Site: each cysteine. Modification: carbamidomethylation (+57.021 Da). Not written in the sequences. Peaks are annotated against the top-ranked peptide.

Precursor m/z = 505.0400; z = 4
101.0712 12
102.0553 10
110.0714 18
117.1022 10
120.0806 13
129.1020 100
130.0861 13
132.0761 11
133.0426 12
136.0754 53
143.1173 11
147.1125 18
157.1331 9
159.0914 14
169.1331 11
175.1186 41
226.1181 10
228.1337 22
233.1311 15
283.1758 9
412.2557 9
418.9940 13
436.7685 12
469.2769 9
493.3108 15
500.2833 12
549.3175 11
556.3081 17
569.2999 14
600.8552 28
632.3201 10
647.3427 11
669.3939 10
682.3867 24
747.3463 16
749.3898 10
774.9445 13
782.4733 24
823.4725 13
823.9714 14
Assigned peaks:
immonium Q	101.0712
immonium E	102.0553
immonium Y	136.0754
y1	175.1186
b2-NH3	226.1181
int(PGK)	283.1758
y7++	436.7685
y8++	493.3108
precursor-H2O++++	500.2833
y14+++	549.3175
y10++	600.8552
y11++	682.3867
y13++	774.9445
y14++	823.4725
y14++ M+1	823.9714
Peptide call: KNQPGKYSQLVVETIRR as its M+1 isotope
Estimated confidence: highly likely, 90%
Could also be: none found
PTMs: none; Elemental formula: C88H150N28O26; Calculated monoisotopic mass: 2015.1276 Da; Bond coverage: 7 of 16; From protein: Histone H1.10 (H1-10, Q92522); Residues whose order the peaks leave open: K1-Q3, G5-K6, S8-Q9, V11-R16

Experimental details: Sample origin: Homo sapiens. Sample details: material: peripheral blood mononuclear cells; treatment: inflammatory stimulation plus dexamethasone; extract: nuclear proteins; method: Q Exactive LC-MS/MS. The digest was prepared with trypsin. Fragmentation type: HCD.